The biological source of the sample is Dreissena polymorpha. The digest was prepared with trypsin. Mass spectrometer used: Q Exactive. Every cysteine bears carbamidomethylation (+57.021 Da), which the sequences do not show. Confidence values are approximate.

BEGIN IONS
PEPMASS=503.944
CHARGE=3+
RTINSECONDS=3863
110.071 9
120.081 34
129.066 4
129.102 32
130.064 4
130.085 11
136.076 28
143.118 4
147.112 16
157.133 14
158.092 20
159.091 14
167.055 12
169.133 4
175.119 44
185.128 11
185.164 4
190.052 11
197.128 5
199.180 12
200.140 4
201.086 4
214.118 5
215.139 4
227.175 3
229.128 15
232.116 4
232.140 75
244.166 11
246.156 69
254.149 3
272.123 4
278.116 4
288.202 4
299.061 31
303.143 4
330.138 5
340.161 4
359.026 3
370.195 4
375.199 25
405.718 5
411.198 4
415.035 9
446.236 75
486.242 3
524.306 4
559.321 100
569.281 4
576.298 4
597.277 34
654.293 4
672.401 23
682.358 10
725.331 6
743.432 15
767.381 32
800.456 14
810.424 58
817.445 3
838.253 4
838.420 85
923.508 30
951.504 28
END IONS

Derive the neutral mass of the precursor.
1508.810 Da, obtained as 3 × (m/z − 1.00728).

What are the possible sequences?
YRYNIGAILAEAR, probability 99%

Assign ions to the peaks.
129.066,int GA
136.076,Y immonium
157.133,int AI-CO
158.092,y1-NH3
175.119,y1
185.128,int AI
199.180,int IL-CO
201.086,int AE
227.175,int IL
229.128,y2-NH3
246.156,y2
272.123,int AEA
278.116,int YN
303.143,b2-NH3
375.199,y3
411.198,b7-NH3²⁺
446.236,y4
559.321,y5
569.281,a4
597.277,b4
672.401,y6
767.381,b6
800.456,y8
810.424,a7
838.420,b7
923.508,a8
951.504,b8

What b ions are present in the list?
b4, b6, b7 and b8.

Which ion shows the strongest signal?
m/z 559.321 is y5: the last 5 residues (LAEAR), charge 1+.